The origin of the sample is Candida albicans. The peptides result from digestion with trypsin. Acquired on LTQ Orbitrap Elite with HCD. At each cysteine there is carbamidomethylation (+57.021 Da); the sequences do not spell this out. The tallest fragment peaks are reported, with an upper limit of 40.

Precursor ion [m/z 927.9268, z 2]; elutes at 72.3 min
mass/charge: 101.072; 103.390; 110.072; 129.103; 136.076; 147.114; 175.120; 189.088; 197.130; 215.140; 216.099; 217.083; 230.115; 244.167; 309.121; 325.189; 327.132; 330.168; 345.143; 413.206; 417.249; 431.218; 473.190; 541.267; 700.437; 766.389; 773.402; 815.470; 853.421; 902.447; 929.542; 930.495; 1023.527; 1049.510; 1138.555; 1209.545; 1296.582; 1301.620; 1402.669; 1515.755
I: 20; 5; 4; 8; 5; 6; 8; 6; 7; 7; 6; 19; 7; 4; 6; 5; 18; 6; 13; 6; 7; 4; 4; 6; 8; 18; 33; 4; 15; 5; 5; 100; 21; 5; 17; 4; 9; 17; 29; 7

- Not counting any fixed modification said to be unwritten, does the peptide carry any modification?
  No modifications to list.

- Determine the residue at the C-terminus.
  K, that is, lysine.

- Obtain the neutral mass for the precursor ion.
  1853.839 Da; that is (m/z − 1.00728) times 2.

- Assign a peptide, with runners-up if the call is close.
  SEITQSCFEPGNQMVK (firm)

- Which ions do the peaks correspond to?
  y1+	147.114
y7+	773.402
y8+	902.447
y9+	1049.510
y10+	1209.545
y11+	1296.582
b2+	217.083
b3+	330.168
b4+	431.218
y1-H2O+	129.103
b4-H2O+	413.206
b5-H2O+	541.267
a2+	189.088
immonium Q	101.072